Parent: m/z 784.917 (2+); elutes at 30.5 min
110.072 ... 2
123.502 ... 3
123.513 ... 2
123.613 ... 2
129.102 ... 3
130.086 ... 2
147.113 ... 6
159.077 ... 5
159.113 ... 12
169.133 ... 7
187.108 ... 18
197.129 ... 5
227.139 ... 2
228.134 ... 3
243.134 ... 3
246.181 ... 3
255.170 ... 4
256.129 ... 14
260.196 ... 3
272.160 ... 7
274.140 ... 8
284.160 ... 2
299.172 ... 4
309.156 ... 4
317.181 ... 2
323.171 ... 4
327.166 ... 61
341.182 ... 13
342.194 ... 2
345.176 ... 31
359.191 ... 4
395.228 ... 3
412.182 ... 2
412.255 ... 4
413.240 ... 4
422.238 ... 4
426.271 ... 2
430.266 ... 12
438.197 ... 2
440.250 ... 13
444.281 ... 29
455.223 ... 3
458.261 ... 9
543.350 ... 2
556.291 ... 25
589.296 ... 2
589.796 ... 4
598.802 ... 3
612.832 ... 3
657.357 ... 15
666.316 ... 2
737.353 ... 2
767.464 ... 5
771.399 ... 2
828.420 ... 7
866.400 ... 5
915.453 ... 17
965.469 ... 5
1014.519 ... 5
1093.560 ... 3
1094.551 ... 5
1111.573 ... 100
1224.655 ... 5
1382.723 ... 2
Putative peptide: SVSALPVSGNPNAEVK [almost certain, 99%]
Molecular formula: C67H113N19O24 | Theoretical neutral mass: 1567.8206 Da | Intensity explained: 78% | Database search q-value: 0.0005 | Neutral mass: 1567.819 Da | Stretches of unproven order: S1-V2, P11-E14
Fragment annotation:
110.072 ... 2 unknown
123.502 ... 3 unknown
123.513 ... 2 unknown
123.613 ... 2 unknown
129.102 ... 3 y1-H2O
130.086 ... 2 y1-NH3
147.113 ... 6 y1
159.077 ... 5 int SA
159.113 ... 12 a2
169.133 ... 7 int PV-CO
187.108 ... 18 b2
197.129 ... 5 int PV
227.139 ... 2 unknown
228.134 ... 3 unknown
243.134 ... 3 unknown
246.181 ... 3 y2
255.170 ... 4 unknown
256.129 ... 14 b3-H2O
260.196 ... 3 unknown
272.160 ... 7 int SAL
274.140 ... 8 b3
284.160 ... 2 int PVS
299.172 ... 4 unknown
309.156 ... 4 unknown
317.181 ... 2 a4
323.171 ... 4 unknown
327.166 ... 61 b4-H2O
341.182 ... 13 int PVSG
342.194 ... 2 unknown
345.176 ... 31 b4
359.191 ... 4 unknown
395.228 ... 3 unknown
412.182 ... 2 int PNAE
412.255 ... 4 unknown
413.240 ... 4 unknown
422.238 ... 4 unknown
426.271 ... 2 unknown
430.266 ... 12 a5
438.197 ... 2 unknown
440.250 ... 13 b5-H2O
444.281 ... 29 unknown
455.223 ... 3 int PVSGN
458.261 ... 9 b5
543.350 ... 2 unknown
556.291 ... 25 y11++
589.296 ... 2 unknown
589.796 ... 4 unknown
598.802 ... 3 unknown
612.832 ... 3 y12++
657.357 ... 15 y6
666.316 ... 2 unknown
737.353 ... 2 unknown
767.464 ... 5 unknown
771.399 ... 2 y7
828.420 ... 7 y8
866.400 ... 5 unknown
915.453 ... 17 y9
965.469 ... 5 unknown
1014.519 ... 5 y10
1093.560 ... 3 y11-H2O
1094.551 ... 5 y11-NH3
1111.573 ... 100 y11
1224.655 ... 5 y12
1382.723 ... 2 y14

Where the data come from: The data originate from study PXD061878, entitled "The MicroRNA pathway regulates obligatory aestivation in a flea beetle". The sample was sourced from Psylliodes chrysocephalus. Sample details: material: whole body, adult females (pool of 4). Proteins were proteolysed with trypsin. The peptide ions were fragmented by HCD; the mass spectrometer was Q Exactive.